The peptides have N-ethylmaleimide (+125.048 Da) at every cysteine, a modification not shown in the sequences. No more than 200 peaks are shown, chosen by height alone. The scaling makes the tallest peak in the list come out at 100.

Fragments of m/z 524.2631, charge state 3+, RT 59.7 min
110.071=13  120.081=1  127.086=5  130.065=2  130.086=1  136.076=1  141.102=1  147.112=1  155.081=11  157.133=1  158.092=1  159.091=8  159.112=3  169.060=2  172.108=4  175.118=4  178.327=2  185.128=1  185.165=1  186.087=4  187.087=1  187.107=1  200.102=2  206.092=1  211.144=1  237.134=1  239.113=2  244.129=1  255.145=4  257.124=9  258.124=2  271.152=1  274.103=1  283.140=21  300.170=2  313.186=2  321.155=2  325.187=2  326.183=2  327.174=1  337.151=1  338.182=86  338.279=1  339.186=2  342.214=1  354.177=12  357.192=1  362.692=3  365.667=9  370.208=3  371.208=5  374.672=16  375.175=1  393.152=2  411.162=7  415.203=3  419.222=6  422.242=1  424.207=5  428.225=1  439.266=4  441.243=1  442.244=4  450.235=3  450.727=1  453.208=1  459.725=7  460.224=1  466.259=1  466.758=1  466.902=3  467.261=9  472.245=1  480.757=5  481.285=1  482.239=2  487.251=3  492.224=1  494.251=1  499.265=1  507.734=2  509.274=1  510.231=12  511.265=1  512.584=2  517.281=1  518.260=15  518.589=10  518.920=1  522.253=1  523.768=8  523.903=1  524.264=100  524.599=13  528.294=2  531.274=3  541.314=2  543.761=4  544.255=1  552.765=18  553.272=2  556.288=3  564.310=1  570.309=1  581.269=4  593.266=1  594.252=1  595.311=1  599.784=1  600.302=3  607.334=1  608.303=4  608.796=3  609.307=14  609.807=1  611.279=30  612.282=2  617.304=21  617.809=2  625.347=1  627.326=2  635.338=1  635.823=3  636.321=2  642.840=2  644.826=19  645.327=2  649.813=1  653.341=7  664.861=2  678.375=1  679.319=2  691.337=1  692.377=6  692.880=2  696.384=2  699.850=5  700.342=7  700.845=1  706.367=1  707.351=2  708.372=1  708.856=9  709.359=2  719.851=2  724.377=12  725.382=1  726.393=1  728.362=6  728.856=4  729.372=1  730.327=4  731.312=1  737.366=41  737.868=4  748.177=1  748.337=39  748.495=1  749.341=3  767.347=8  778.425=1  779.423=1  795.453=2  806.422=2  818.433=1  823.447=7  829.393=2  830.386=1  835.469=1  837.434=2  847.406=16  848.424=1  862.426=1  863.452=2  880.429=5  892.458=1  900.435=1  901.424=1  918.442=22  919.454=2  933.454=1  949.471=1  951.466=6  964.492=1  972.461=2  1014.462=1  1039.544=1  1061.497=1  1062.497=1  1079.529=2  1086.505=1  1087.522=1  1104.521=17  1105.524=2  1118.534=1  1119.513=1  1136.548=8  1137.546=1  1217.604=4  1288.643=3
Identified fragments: y1 +R at 175.118, y2 +Y at 338.182, y3 +D at 453.208, y4 +G at 510.231, y5 +T at 611.279, y6 +H at 748.337, y6++ at 374.672, y7 +V at 847.406, y7++ at 424.207, y8 +A at 918.442, y8++ at 459.725, y9 +W at 1104.521, y9++ at 552.765, y10 +L at 1217.604, y10++ at 609.307, y11 +A at 1288.643, y11++ at 644.826, y12++ +Q at 708.856, y13++ +G at 737.366, b2 +PG at 155.081, b3 +Q at 283.140, b4 +A at 354.177, b5 +L at 467.261, b6 +W at 653.341, b7 +A at 724.377, b8 +V at 823.447, b9++ +H at 480.757, b10++ +T at 531.274, b12++ +GD at 617.304, y1-NH3 at 158.092, y2-NH3 at 321.155, y4-H2O at 492.224, y5-H2O at 593.266, y5-NH3 at 594.252, y6-H2O at 730.327, y6-NH3 at 731.312, y6-H2O++ at 365.667, y7-H2O at 829.393, y7-NH3 at 830.386, y7-H2O++ at 415.203, y8-H2O at 900.435, y8-NH3 at 901.424, y9-H2O at 1086.505, y9-H2O++ at 543.761, y9-NH3++ at 544.255, y10-H2O++ at 600.302, y11-H2O++ at 635.823, y12-H2O++ at 699.850, y12-NH3++ at 700.342, y13-H2O++ at 728.362, b4-NH3 at 337.151, b5-NH3 at 450.235, b7-H2O at 706.367, b7-NH3 at 707.351, b8-NH3 at 806.422, b9-NH3++ at 472.245, b12-H2O++ at 608.303, b12-NH3++ at 608.796, a2 at 127.086, a3 at 255.145, a4 at 326.183, a5 at 439.266, a6 at 625.347, a7 at 696.384, a8 at 795.453, prec-H2O+++ at 518.260, prec+++ at 524.264, internal AL-CO at 157.133, internal QA-CO at 172.108, internal AL at 185.128, internal GQ at 186.087, internal QA at 200.102, internal VH at 237.134, internal HT at 239.113, internal GQA at 257.124, internal WA at 258.124, internal TGD at 274.103, internal LW at 300.170, internal QAL at 313.186, internal WAV at 357.192, internal GQAL at 370.208, internal ALW at 371.208, internal HTGD at 411.162, internal ALWA at 442.244, internal WAVH at 494.251, internal QALW at 499.265, Imm-H at 110.071, Imm-Y at 136.076, Imm-W at 159.091, y2 isotope at 339.186, y6++ isotope at 375.175, y8++ isotope at 460.224, prec+++ isotope at 524.599, y9++ isotope at 553.272, y10++ isotope at 609.807, y5 isotope at 612.282, b12++ isotope at 617.809, y11-H2O++ isotope at 636.321, y11++ isotope at 645.327, y12-NH3++ isotope at 700.845, y12++ isotope at 709.359, b7 isotope at 725.382, y13++ isotope at 737.868, y6 isotope at 749.341, y9 isotope at 1105.524
Interpretation: PGQALWAVHTGDYR 99%
PTMs: none
Monoisotopic mass: 1569.7688 Da
Share of listed intensity explained: 82%
Bonds covered: 13 of 13
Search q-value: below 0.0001
Stretches of unproven order: none

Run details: The study's record names Yarrowia lipolytica and Rhodotorula toruloides. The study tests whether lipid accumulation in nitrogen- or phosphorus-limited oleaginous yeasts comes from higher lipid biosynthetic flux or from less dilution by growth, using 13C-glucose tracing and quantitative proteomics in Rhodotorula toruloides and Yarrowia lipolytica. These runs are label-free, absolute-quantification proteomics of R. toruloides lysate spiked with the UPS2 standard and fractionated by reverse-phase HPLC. Recorded for this sample: strain: IFO0880; material: cells; method: label-free data-dependent acquisition, Orbitrap Fusion Lumos. Digestion enzyme: trypsin. Method used for fragmentation: HCD.